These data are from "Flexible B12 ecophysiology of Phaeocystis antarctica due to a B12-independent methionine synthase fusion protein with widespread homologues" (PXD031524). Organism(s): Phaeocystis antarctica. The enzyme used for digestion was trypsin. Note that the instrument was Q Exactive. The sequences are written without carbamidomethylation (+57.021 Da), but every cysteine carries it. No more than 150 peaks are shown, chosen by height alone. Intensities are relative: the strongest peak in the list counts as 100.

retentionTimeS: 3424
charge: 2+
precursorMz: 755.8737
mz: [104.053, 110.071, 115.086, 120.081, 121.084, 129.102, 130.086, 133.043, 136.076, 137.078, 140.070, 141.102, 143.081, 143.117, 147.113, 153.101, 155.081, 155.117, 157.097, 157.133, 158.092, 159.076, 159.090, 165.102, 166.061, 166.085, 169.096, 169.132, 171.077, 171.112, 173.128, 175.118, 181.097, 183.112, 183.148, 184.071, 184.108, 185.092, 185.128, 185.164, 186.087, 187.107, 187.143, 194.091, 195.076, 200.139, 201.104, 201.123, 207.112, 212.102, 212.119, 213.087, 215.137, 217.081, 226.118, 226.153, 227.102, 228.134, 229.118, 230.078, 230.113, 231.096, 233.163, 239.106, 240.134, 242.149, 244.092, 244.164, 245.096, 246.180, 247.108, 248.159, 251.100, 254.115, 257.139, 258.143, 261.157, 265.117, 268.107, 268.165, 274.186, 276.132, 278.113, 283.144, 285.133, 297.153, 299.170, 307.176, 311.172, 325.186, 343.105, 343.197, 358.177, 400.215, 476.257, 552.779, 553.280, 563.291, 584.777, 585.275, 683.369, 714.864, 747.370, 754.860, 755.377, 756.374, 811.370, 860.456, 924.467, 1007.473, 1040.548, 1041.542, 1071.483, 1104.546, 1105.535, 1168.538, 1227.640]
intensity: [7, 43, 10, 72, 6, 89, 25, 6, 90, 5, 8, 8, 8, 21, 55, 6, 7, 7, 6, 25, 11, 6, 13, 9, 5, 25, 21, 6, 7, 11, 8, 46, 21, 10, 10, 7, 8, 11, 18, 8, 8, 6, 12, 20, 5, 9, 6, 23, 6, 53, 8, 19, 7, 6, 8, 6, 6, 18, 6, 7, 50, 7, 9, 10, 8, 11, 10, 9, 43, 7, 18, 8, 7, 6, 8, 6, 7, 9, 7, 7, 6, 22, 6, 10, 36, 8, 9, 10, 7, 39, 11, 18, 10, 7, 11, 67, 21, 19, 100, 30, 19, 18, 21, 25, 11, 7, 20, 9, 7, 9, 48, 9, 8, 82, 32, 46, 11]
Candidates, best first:
#1 QTLPM[+15.9949]LTM[+15.9949]SPGFR (confidence 0.99)
Modifications: oxidation on M5 and oxidation on M8 | Theoretical neutral mass: 1509.7320 Da | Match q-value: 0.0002 | Protein match: ABC transporter domain-containing protein (PANT1444_LOCUS7884, A0A7S0EGY2) | Species: Phaeocystis antarctica | Neutral mass: 1509.733 Da
Fragment matches: imm. M 104.053; imm. F 120.081; imm. F M+1 121.084; y1-NH3 158.092; y1 175.118; b2-H2O 212.102; b2-NH3 213.087; b2 230.113; b3-H2O 325.186; b3 343.197; int LPM[+15.9949] 358.177; y4 476.257; y10-CH4SO²⁺ 552.779; y10-CH4SO²⁺ M+1 553.280; y5 563.291; y10²⁺ 584.777; y10²⁺ M+1 585.275; precursor-NH3²⁺ 747.370; y7 811.370; y8-CH4SO 860.456; y8 924.467; y9 1071.483; y10-CH4SO 1104.546; y10 1168.538